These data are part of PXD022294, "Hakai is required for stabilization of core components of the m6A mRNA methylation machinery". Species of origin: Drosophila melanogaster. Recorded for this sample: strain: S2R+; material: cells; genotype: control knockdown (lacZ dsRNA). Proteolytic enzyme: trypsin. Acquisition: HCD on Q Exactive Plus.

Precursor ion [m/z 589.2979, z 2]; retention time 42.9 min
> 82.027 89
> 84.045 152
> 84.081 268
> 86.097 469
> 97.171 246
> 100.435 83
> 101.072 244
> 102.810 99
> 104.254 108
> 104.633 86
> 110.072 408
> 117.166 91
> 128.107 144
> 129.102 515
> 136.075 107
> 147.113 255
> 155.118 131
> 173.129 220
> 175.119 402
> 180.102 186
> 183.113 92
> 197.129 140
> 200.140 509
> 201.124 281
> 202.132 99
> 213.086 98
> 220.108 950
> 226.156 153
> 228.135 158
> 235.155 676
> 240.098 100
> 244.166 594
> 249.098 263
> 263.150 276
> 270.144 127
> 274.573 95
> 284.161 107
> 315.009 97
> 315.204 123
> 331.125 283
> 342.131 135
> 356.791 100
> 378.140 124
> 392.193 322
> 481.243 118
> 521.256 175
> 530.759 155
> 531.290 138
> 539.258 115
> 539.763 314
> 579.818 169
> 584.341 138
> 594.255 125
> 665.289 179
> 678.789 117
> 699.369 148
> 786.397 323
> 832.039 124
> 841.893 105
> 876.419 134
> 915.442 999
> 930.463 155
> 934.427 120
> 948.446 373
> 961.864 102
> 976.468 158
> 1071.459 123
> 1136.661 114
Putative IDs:
- (+26)-VHESDAPTAPK | medium, 75%
- something else | very low, 25%
Neutral mass: 1176.581 Da
Fragment annotation: y9 (915.442), a2 (235.155), y2 (244.166), y1-H2O (129.102), immonium H (110.072), y8 (786.397), b3 (392.193), b2 (263.150), immonium K-NH3 (84.081), y1 (147.113), b6 (665.289), y2-H2O (226.156), immonium E-H2O (84.045), y7 (699.369), y6 (584.341), int APT (270.144), b5 (594.255), y3 (315.204), b9 (934.427), y6-NH3++ (284.161)